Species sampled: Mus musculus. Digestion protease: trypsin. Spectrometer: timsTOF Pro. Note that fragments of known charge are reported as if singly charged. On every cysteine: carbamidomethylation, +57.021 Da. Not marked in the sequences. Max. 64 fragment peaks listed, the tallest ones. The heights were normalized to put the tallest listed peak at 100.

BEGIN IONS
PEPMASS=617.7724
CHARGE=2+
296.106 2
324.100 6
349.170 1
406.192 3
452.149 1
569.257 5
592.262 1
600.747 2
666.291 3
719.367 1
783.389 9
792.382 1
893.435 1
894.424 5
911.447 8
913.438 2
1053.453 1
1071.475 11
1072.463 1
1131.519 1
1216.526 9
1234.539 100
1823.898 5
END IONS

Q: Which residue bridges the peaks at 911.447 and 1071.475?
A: Delta = 160.028; match: cysteine (C) with carbamidomethylation (residue mass 160.031).

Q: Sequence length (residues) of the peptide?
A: Residues: 9.

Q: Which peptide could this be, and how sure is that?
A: YCQK[hydroxyisobutyryl]YGSDK (high, 90%)

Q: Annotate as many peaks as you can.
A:
349.17 y3
406.19 y4
569.26 y5
783.39 y6
911.45 y7
1071.48 y8
324.10 b2
666.29 b4
893.44 y7-18
894.42 y7-17
296.11 a2
1234.54 precursor

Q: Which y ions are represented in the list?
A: y3, y4, y5, y6, y7 and y8.

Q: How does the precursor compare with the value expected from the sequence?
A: That is an error of -2.7 ppm, since the calculated m/z is 617.7741.

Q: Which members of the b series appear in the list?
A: b2 and b4.